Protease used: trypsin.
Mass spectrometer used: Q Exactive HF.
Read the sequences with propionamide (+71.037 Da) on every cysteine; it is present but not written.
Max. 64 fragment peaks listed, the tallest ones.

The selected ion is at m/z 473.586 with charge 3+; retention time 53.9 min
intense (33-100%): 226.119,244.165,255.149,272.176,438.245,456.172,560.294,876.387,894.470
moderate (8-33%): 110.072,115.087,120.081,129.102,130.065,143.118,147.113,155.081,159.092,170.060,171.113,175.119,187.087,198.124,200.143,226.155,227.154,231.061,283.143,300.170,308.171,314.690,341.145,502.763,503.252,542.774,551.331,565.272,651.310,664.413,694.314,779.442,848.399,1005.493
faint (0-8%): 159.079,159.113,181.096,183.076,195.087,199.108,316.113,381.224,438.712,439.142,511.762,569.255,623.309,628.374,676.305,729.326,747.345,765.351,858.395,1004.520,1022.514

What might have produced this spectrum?
WLPQN[+0.9840]DLLGHPK
Conf.: 85%
Other contenders: WIPQN[+0.9840]DLLGHPK (confidence 15%)
Leucine and isoleucine cannot be told apart here.

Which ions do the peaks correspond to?
110.072 [imm H] | 129.102 [y1-H2O] | 143.118 [int. LG-CO] | 147.113 [y1] | 159.092 [imm W] | 171.113 [int. LG] | 195.087 [int. GH] | 198.124 [int. PQ-CO] | 226.119 [int. PQ] | 226.155 [y2-H2O] | 231.061 [int. N[+0.9840]D] | 244.165 [y2] | 272.176 [a2] | 300.170 [b2] | 308.171 [int. LGH] | 341.145 [int. PQN[+0.9840]] | 381.224 [y3] | 438.245 [y4] | 456.172 [int. PQN[+0.9840]D] | 502.763 [y9-H2O²⁺] | 503.252 [y9-NH3²⁺] | 511.762 [y9²⁺] | 551.331 [y5] | 560.294 [y10²⁺] | 569.255 [int. PQN[+0.9840]DL] | 664.413 [y6] | 779.442 [y7] | 894.470 [y8] | 1004.520 [y9-H2O] | 1005.493 [y9-NH3] | 1022.514 [y9]

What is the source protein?
glucuronosyltransferase (UGT1A6, A0AAA9T4Q6), residues 375 to 386; the same sequence is also encoded elsewhere (other genes: 10).

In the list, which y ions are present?
y1, y2, y3, y4, y5, y6, y7, y8, y9 and y10.